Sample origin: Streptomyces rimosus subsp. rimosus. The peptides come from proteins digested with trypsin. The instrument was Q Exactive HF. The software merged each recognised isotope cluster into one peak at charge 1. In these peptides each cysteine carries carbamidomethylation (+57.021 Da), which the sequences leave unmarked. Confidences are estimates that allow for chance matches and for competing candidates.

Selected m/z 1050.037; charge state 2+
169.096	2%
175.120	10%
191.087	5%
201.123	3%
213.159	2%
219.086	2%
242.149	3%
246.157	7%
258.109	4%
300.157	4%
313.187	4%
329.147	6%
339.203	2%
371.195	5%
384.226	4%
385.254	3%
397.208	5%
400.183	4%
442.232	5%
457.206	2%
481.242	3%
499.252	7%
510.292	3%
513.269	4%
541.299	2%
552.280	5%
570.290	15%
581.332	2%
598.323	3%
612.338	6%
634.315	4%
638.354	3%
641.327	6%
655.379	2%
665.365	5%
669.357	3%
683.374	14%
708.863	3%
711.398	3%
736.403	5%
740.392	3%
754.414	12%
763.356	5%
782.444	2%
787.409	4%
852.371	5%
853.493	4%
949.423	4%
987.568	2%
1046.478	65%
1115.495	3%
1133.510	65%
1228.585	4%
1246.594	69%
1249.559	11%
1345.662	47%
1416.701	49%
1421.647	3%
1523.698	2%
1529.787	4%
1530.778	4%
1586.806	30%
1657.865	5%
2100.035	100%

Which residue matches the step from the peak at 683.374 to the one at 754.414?
The match is alanine (A): gap 71.040, residue mass 71.037.

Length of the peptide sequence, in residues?
The peptide has 22 residues.

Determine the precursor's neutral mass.
2098.059 Da. Working: subtract the proton mass 1.00728 from the m/z, then multiply by 2.

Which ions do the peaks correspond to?
175.120 is y1 +R, 246.157 is y2 +A, 634.315 is y6, 763.356 is y7 +E, 949.423 is y9 +GE, 1046.478 is y10 +P, 1133.510 is y11 +S, 1246.594 is y12 +L, 1345.662 is y13 +V, 1416.701 is y14 +A, 1529.787 is y15 +L, 1586.806 is y16 +G, 371.195 is b4, 442.232 is b5 +A, 513.269 is b6 +A, 570.290 is b7 +G, 683.374 is b8 +L, 754.414 is b9 +A, 1115.495 is y11-H2O, 1228.585 is y12-H2O, 552.280 is b7-H2O, 665.365 is b8-H2O, 736.403 is b9-H2O, 655.379 is a8, 201.123 is int(LS), 213.159 is int(VL), 242.149 is int(AGL), 258.109 is int(DAA), 300.157 is int(ALD), 313.187 is int(AAGL), 1530.778 is y15 M+1

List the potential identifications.
AALDAAGLAVLSPGEETSAEAR (0.99)

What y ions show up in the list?
y1, y2, y6, y7, y9, y10, y11, y12, y13, y14, y15 and y16.